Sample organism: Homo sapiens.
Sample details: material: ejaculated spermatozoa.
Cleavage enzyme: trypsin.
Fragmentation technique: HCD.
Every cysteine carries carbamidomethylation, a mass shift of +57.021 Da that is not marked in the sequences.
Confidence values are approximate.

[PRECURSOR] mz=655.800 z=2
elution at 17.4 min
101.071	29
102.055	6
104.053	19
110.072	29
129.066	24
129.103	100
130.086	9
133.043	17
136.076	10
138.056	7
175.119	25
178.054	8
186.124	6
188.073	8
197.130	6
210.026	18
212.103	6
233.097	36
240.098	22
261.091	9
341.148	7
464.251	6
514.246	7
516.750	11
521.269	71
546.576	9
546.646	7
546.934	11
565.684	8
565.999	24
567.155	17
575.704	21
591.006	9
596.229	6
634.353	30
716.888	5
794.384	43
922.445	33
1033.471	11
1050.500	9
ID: MEQQCIGSTTR (probable, 90%)
Modified residues: only the fixed ones
Measured neutral mass: 1309.585 Da
Order taken from the database: M1-E2, S8-T10
Peak labels:
y1: 175.12
y4: 464.25
y5: 521.27
y6: 634.35
y7: 794.38
y8: 922.45
y9: 1050.50
b2: 261.09
y9-NH3: 1033.47
y9-H2O 2+: 516.75
a2: 233.10
imm. Q: 101.07
imm. E: 102.06
imm. M: 104.05
imm. C(cam): 133.04